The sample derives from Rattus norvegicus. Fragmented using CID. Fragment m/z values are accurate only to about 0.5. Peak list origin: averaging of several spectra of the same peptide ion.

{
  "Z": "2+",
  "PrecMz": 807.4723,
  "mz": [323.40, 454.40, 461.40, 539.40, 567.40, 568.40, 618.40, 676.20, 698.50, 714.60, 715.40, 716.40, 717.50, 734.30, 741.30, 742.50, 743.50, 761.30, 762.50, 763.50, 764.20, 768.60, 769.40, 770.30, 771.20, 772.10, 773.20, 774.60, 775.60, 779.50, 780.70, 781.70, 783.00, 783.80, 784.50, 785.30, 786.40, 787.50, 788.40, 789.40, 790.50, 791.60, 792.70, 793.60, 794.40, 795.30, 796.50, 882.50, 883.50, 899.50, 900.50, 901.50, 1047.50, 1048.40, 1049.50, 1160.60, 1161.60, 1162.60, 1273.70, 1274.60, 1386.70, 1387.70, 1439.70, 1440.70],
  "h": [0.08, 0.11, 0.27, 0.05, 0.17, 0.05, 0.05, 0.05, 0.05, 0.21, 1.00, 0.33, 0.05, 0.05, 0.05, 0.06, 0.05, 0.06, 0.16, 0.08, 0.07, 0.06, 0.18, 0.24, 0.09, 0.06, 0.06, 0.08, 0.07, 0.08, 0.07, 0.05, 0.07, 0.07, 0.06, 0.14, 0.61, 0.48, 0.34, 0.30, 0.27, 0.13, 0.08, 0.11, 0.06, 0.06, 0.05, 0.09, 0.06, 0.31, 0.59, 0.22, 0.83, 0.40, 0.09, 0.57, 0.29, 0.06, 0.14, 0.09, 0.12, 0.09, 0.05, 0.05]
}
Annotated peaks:
y5: 618.40
y6 +P: 715.40
y7 +A: 786.40
y8 +N: 900.50
y9 +F: 1047.50
y10 +I: 1160.60
y11 +I: 1273.70
y12 +L: 1386.70
b4: 454.40
b5 +I: 567.40
b6 +F: 714.60
b8 +NA: 899.50
b13: 1439.70
y7-NH3: 769.40
b8-NH3: 882.50
a5: 539.40
b5 M+1: 568.40
y6 M+1: 716.40
y8 M+1: 901.50
y9 M+1: 1048.40
y10 M+1: 1161.60
y11 M+1: 1274.60
y12 M+1: 1387.70
b13 M+1: 1440.70
Sequence: KVLIIFNAPSLQDR
Estimated confidence: 0.99
Other candidates: -
Modifications: none
Monoisotopic mass: 1612.9301 Da
Explained intensity: 60%
Bond coverage: 9 of 13